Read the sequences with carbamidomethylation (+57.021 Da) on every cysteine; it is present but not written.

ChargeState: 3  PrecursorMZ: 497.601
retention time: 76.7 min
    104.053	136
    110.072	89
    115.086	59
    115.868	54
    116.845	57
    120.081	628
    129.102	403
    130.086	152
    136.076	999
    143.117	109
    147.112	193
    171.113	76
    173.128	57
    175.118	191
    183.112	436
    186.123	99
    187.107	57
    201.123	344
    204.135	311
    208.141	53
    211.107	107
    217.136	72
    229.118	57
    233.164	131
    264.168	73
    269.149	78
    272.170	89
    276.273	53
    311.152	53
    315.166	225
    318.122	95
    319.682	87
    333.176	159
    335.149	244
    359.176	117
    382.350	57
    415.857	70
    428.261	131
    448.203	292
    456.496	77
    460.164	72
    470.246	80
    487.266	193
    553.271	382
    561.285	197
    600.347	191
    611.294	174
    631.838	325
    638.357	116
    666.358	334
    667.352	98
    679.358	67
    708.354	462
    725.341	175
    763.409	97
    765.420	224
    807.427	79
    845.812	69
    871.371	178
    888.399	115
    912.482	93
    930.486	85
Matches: {"EVADRIVFIDEGK": "very high, 99%"}
Modifications: none | Formula: C66H107N17O22 | Backbone bonds with an ion: 8 of 12 | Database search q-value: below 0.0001 | Protein: Glutamine ABC transporter (ATP-binding protein) (BATR1942_11430, A0ABM5LZR0) | Species: Bacillus atrophaeus | Residues whose order the peaks leave open: E1-V2, A3-I6
Peak annotations:
* 120.08 = imm. F
* 129.10 = y1-H2O
* 130.09 = y1-NH3
* 143.12 = int VA-CO
* 147.11 = y1
* 171.11 = int VA
* 186.12 = y2-H2O
* 187.11 = y2-NH3
* 201.12 = a2
* 204.14 = y2
* 211.11 = b2-H2O
* 229.12 = b2
* 315.17 = y3-H2O
* 333.18 = y3
* 448.20 = y4
* 553.27 = b5-H2O
* 561.29 = y5
* 631.84 = y11^2
* 666.36 = b6-H2O
* 708.35 = y6
* 765.42 = b7-H2O
* 807.43 = y7
* 912.48 = b8-H2O

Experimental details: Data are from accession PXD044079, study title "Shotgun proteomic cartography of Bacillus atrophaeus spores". Species of origin: Bacillus atrophaeus ATCC 9372. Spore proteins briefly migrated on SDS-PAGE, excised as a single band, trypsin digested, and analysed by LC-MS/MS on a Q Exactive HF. The sample: strain: ATCC 9372; material: spores; extract: SDS-PAGE single band, trypsin digest. The protease used was trypsin. MS instrument: Q Exactive HF.